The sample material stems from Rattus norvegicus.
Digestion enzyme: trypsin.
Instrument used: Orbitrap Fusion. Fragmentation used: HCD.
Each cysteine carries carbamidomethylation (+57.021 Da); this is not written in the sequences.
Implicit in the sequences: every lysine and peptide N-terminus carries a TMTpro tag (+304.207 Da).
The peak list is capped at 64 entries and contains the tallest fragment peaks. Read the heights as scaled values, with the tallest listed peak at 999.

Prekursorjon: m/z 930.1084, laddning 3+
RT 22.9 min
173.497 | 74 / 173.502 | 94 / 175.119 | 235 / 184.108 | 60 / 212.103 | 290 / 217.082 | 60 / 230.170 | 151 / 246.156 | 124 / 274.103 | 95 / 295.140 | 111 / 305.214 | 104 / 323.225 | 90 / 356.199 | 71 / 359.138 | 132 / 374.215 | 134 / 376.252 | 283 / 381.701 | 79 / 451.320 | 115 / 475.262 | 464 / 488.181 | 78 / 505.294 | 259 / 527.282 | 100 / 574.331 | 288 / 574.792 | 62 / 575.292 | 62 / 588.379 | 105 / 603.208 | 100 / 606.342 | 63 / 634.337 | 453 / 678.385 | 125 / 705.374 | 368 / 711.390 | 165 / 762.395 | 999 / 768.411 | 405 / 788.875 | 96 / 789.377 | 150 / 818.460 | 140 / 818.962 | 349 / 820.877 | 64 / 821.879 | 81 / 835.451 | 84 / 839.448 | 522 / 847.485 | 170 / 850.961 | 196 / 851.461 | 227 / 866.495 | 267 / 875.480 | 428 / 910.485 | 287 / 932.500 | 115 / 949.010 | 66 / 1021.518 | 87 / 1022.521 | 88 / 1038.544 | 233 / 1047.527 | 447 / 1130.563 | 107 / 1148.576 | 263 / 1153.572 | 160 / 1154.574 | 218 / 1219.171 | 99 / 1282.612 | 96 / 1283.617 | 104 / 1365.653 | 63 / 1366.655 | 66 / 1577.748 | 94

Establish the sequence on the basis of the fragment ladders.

Precursor at m/z 930.1084 and 3+, hence neutral mass 2787.303 Da.

y-ion series, C-terminus onward, starting at 19.018 (water plus a proton):
y1 175.119: +156.101 = R
y2 246.156: +71.037 = A
y3 374.215: +128.059 = Q
y4 475.262: +101.047 = T
y5 574.331: +99.069 = V
y6 711.390: +137.059 = H
y7 768.411: +57.021 = G
y8 839.448: +71.037 = A
y9 910.485: +71.037 = A
y10 1038.544: +128.059 = Q
y11 1153.572: +115.028 = D
y12 1282.612: +129.040 = E
Taking the last y ion from MH+ leaves 1505.70 = a gap that this step does not resolve

b ladder (N-terminus first), start = proton (1.007):
b1 376.252: +375.245 = A with the terminal +304.21
b2 505.294: +129.042 = E
b3 634.337: +129.043 = E
b4 705.374: +71.037 = A
b5 762.395: +57.021 = G
b6 875.480: +113.085 = L/I
b7 932.500: +57.020 = G
b8 1047.527: +115.027 = D
b9 1148.576: +101.049 = T

b 1148.576 plus y 1282.612 differs from the neutral mass plus two protons by 358.13 = a gap that this step does not resolve

Combined: AEEAGLGDT<gap 358.13>EDQAAGHVTQAR. These steps give only the mass of each gap. I and L are not distinguished.

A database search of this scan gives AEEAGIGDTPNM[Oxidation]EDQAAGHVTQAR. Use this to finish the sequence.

Gap 358.13 -> PNM[Oxidation] (358.131)
Total: 2787.305 Da calculated, 2787.303 Da from the precursor.

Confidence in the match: 99%
Fragment assignments:
- b5, 762.395
- y8, 839.448
- y4, 475.262
- b3, 634.337
- b8, 1047.527
- b6, 875.480
- y7, 768.411
- b4, 705.374
- int. PN, 212.103
- y5, 574.331
- y9, 910.485
- b1, 376.252
- b9, 1148.576
- b2, 505.294
- y1, 175.119
- y10, 1038.544
- y11 M+1, 1154.574
- a6, 847.485
- y6, 711.390
- y11, 1153.572
- y15-CH4SO++ M+1, 789.377
- y3, 374.215
- int. PNM[Oxidation], 359.138
- y2, 246.156
- b7, 932.500
- b9-H2O, 1130.563
- y12 M+1, 1283.617
- cleaved tag, 305.214
- int. PNM[Oxidation]ED, 603.208
- y15-CH4SO++, 788.875
- y12, 1282.612
- int. GDT, 274.103
- y10-NH3 M+1, 1022.521
- y10-NH3, 1021.518
- int. PNM[Oxidation]E, 488.181
- y6++, 356.199
- y13-CH4SO M+1, 1366.655
- y15++, 820.877
- y13-CH4SO, 1365.653
- a3, 606.342
- int. PN-CO, 184.108
- int. DT, 217.082